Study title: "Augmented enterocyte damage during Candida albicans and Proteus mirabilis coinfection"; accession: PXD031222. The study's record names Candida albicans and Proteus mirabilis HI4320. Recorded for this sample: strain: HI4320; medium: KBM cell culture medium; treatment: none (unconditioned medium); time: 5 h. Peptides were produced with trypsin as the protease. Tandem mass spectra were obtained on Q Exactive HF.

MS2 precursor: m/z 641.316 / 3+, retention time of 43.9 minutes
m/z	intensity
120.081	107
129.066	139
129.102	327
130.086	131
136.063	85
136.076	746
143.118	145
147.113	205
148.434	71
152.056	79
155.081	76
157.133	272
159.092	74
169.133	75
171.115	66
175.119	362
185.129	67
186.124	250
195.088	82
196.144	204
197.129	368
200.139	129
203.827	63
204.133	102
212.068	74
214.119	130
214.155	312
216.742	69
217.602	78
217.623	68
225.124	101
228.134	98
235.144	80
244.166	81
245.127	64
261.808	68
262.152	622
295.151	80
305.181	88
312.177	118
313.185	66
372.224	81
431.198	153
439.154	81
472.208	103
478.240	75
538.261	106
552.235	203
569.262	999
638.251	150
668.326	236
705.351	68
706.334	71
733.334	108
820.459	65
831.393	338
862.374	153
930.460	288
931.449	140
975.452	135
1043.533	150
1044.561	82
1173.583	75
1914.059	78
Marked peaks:
175.119 → y(1)
312.177 → y(2)
472.208 → y(3)
569.262 → y(4)
668.326 → y(5)
831.393 → y(6)
930.460 → y(7)
1043.533 → y(8)
313.185 → b(3)
295.151 → y(2)-NH3
552.235 → y(4)-NH3
225.124 → b(2)-NH3
538.261 → b(5)-H2O
733.334 → b(7)-NH3
862.374 → b(8)-NH3
431.198 → b(8)-H2O++
975.452 → b(9)-NH3
214.155 → a(2)
157.133 → internal LA-CO
169.133 → internal VP-CO
185.129 → internal LA
195.088 → internal GH
197.129 → internal VP
439.154 → internal DGHE
136.076 → immonium Y
Putative peptide: QLAQDGHEIVYVPC[Carbamidomethyl]HR
How sure: 99%
PTMs: carbamidomethylation on C14
Molecular formula: C83H128N26O25S
Calculated mass: 1920.9265 Da
Protein match: Glycerol-3-phosphate acyltransferase (plsB, B4EYR5)
Location: 294-309
Taxon: Proteus mirabilis